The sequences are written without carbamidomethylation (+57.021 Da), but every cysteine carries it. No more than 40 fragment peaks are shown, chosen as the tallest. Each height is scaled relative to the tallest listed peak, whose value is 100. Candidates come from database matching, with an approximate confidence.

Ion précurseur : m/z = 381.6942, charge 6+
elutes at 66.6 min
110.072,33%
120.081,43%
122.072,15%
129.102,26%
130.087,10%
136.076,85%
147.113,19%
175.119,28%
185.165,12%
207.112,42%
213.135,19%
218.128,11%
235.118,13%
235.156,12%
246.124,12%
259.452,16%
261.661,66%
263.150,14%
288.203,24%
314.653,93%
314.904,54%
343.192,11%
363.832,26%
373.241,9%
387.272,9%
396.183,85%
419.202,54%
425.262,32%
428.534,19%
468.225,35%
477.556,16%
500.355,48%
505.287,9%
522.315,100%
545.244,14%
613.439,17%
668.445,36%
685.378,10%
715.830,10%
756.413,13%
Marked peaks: 110.072 -> imm(H), 120.081 -> imm(F), 136.076 -> imm(Y), 175.119 -> y1, 213.135 -> y3 2+, 235.118 -> int(PH), 261.661 -> y4 2+, 288.203 -> y2, 343.192 -> y5 2+, 363.832 -> b8 3+, 396.183 -> b9 3+, 425.262 -> y3, 428.534 -> b10 3+, 477.556 -> b11 3+, 505.287 -> y4-NH3, 522.315 -> y4, 545.244 -> b8 2+, 685.378 -> y5, 715.830 -> b11 2+, 756.413 -> y6
Best hit: S[Formyl]RHEEHERPPFVAYPHLR (confidence 60%); alternatively [Formyl]-SRHEEHERPPFVAYPHLR (confidence 10%); alternatively something else (confidence 30%)
Localization is not certain.
Observed mass: 2284.122 Da

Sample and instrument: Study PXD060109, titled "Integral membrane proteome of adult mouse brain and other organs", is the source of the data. The sample was obtained from Mus musculus. Recorded for this sample: genotype: wild type; material: heart; extract: integral membrane fraction (carbonate-extracted); time: adult. Protease for the digest: trypsin.